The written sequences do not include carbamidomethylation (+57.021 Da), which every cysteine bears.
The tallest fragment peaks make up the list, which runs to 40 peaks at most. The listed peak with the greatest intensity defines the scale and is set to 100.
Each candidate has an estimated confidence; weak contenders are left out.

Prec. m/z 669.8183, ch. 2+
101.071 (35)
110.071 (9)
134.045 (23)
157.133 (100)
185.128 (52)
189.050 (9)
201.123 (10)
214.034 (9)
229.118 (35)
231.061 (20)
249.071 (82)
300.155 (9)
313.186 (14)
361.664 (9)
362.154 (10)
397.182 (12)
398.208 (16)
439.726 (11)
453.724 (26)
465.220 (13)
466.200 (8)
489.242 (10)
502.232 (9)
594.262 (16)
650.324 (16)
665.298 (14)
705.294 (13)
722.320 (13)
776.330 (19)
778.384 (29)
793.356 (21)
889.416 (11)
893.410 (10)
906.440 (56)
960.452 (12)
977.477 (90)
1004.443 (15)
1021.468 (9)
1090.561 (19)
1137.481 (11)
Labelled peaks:
101.071,immonium Q
110.071,immonium H
134.045,y1
157.133,a2
185.128,b2
201.123,internal LD-CO
229.118,internal LD
231.061,y2-H2O
249.071,y2
300.155,internal ALD
313.186,b3
362.154,y3
453.724,b8++
465.220,internal AHQQ
466.200,internal QEAH
489.242,b9++
650.324,b6
778.384,b7
889.416,b8-NH3
906.440,b8
960.452,b9-NH3
977.477,b9
1090.561,b10
1137.481,y10-NH3
Top hit: ALQEAHQQALDD (very strong)
Mods: none
Chemical formula: C55H87N17O22
Stretches of unproven order: A1-L2, E4-H6

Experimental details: Source organism: Homo sapiens. Recorded for this sample: material: right atrium biopsy; clinical group: mitral valve regurgitation; fraction: 2. Digestion was done with trypsin. Measured on Q Exactive (HCD).